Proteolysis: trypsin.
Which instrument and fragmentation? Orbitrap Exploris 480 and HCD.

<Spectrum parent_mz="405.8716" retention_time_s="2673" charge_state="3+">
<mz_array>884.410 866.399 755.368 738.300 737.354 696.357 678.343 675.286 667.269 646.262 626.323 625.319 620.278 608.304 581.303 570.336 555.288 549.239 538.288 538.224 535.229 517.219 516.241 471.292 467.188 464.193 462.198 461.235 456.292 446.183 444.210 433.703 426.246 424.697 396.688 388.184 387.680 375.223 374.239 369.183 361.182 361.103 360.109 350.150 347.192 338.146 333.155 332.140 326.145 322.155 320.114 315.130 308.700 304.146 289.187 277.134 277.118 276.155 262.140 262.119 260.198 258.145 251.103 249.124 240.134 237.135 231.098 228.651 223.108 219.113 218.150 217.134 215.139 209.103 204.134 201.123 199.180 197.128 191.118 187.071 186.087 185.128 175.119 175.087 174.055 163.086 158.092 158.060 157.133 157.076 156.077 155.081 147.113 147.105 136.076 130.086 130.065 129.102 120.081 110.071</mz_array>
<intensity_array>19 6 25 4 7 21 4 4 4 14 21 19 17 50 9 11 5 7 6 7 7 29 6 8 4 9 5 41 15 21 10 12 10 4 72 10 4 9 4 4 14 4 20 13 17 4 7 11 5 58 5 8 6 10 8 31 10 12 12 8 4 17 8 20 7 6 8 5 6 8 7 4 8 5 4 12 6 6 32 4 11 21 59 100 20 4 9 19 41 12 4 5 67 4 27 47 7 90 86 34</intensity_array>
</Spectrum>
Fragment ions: 110.071 imm(H); 120.081 imm(F); 129.102 y1-H2O; 130.086 y1-NH3; 147.113 y1; 157.133 a2; 185.128 b2; 201.123 y2-NH3; 218.150 y2; 289.187 y3; 338.146 int. AEH; 369.183 y7-H2O++; 426.246 y4; 433.703 y8-H2O++; 461.235 b4; 467.188 int. EAEH; 516.241 y9++; 555.288 y5; 608.304 prec++; 626.323 y6; 737.354 y7-H2O; 755.368 y7; 866.399 y8-H2O; 884.410 y8
Top candidate: IAFEEAEHAAK
P(correct): 99%
Modifications: none
Chemical formula: C54H82N14O18
Share of listed intensity explained: 38%
Backbone bonds with an ion: 9 of 10
Neutral mass: 1214.593 Da
Order taken from the database: I1-A2